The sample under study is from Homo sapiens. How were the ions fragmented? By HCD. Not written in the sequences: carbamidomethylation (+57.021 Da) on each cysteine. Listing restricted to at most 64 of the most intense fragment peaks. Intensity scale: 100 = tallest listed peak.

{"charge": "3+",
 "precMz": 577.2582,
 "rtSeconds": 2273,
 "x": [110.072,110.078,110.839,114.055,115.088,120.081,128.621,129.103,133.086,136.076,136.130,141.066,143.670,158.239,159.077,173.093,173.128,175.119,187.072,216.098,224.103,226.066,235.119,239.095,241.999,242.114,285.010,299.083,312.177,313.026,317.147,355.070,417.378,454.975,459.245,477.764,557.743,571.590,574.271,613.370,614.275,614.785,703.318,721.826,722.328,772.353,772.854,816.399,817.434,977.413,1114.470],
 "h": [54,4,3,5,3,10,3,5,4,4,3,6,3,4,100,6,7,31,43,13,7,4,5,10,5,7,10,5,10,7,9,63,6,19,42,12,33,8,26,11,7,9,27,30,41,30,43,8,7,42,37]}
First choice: DATSQ[Deamidated]IHCIEDFHR
Confidence: 99%
Modified residues: deamidation on Q5; Matched intensity: 57%; Measured neutral mass: 1728.753 Da
Fragment assignments:
* 175.119 = y1
* 312.177 = y2
* 459.245 = y3
* 574.271 = y4
* 703.318 = y5
* 816.399 = y6
* 721.826 = y11^2
* 772.353 = y12^2
* 187.072 = b2
* 159.077 = a2
* 571.590 = parent-NH3^3
* 173.093 = internal AT
* 110.072 = immonium H
* 120.081 = immonium F
* 722.328 = y11^2 iso1
* 772.854 = y12^2 iso1